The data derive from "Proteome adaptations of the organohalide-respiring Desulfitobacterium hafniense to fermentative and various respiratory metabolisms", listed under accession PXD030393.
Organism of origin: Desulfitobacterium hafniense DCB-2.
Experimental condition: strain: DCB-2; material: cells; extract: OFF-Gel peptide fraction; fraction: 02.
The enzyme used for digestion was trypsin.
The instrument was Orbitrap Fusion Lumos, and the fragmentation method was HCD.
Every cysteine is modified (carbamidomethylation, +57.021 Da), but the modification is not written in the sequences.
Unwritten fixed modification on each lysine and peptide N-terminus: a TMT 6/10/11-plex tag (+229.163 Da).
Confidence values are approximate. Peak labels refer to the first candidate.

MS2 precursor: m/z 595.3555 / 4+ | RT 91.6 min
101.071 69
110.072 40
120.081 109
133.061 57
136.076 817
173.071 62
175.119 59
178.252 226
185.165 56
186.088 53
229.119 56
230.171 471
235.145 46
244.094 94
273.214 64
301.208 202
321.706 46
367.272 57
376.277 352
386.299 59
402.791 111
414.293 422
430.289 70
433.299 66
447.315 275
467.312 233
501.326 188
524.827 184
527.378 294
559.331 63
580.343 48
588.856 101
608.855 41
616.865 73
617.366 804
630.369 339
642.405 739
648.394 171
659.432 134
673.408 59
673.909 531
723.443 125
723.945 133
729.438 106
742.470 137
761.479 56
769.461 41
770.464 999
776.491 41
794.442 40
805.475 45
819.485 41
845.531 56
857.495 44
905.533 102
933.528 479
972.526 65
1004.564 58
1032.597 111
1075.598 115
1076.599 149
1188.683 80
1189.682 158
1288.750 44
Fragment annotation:
m/z 376.277: y1+ +K
m/z 367.272: y2++ +K
m/z 402.791: y3++ +A
m/z 467.312: y4++ +E
m/z 524.827: y5++ +D
m/z 588.856: y6++ +Q
m/z 617.366: y7++ +G
m/z 673.909: y8++ +I
m/z 723.443: y9++ +V
m/z 301.208: b1+ +A
m/z 414.293: b2+ +I
m/z 527.378: b3+ +L
m/z 642.405: b4+ +D
m/z 770.464: b5+ +Q
m/z 933.528: b6+ +Y
m/z 1032.597: b7+ +V
m/z 580.343: y6-NH3++
m/z 608.855: y7-NH3++
m/z 273.214: a1+
m/z 386.299: a2+
m/z 742.470: a5+
m/z 905.533: a6+
m/z 186.088: GQ internal
m/z 229.119: LD internal
m/z 244.094: DQ internal
m/z 101.071: immonium Q
m/z 136.076: immonium Y
m/z 230.171: tag ion
m/z 723.945: y9++ isotope
Sequence: AILDQYVIGQDEAKK, almost certain
Theoretical neutral mass: 2377.3825 Da
Cleavages seen: 14 of 14
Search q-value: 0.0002
Measured neutral mass: 2377.393 Da